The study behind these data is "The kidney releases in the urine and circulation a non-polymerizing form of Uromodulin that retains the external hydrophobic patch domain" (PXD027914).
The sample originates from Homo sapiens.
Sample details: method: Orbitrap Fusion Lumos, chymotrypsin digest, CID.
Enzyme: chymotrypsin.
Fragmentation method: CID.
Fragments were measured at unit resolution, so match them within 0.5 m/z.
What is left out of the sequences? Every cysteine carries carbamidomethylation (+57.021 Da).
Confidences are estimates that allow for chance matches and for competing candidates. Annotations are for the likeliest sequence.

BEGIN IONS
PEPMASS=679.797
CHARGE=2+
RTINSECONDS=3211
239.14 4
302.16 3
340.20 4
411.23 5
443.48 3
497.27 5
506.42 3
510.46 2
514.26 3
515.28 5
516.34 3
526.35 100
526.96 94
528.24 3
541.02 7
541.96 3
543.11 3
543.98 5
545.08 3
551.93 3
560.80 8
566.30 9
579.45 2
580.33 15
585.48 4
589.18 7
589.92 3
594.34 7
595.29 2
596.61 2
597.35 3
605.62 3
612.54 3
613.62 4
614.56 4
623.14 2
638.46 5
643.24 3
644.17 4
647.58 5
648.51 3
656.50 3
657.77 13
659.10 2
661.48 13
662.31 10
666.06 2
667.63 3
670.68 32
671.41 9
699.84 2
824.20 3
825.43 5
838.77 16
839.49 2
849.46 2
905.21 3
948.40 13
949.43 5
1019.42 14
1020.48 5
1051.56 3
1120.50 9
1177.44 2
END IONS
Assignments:
m/z 239.14: y2
m/z 340.20: y3
m/z 411.23: y4
m/z 580.33: b11-H2O 2+
m/z 670.68: parent-H2O 2+
m/z 825.43: y8
m/z 849.46: b7
m/z 948.40: b8
m/z 949.43: b8 isotope
m/z 1019.42: b9
m/z 1020.48: b9 isotope
m/z 1120.50: b10
m/z 1177.44: b11
Putative peptide: DFRDGEEVATGY (confident, 99%)
Theoretical neutral mass: 1357.5786 Da; Share of listed intensity explained: 22%; Backbone bonds with an ion: 6 of 11; Observed mass: 1357.579 Da; Stretches of unproven order: D1-D4, G5-E7